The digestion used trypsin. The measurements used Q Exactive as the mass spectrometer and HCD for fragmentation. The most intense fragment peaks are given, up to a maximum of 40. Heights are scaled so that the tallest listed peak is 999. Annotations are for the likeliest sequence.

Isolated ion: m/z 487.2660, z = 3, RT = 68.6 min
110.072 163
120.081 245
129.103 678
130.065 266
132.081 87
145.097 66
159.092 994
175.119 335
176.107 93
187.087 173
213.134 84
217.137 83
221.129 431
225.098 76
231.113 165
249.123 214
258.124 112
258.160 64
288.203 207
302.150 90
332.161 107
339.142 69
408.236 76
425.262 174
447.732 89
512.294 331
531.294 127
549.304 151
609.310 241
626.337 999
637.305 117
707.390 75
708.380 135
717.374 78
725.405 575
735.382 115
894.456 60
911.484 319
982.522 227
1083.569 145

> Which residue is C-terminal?
The residue is arginine (R).

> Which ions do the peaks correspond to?
y1 +R = 175.119, y2 +L = 288.203, y3 +H = 425.262, y3²⁺ = 213.134, y4 +S = 512.294, y5 +N = 626.337, y6 +V = 725.405, y7 +W = 911.484, y8 +A = 982.522, y9 +T = 1083.569, b5 = 549.304, b6 +W = 735.382, y3-NH3 = 408.236, y5-NH3 = 609.310, y6-H2O = 707.390, y6-NH3 = 708.380, y7-NH3 = 894.456, y7-NH3²⁺ = 447.732, b5-H2O = 531.294, b6-H2O = 717.374, int TF-CO = 221.129, int SH = 225.098, int TF-H2O = 231.113, int TF = 249.123, int AW = 258.124, int NSH = 339.142, H immonium = 110.072, F immonium = 120.081, W immonium = 159.092

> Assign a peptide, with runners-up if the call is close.
KTFTAWVNSHLR, probability 99%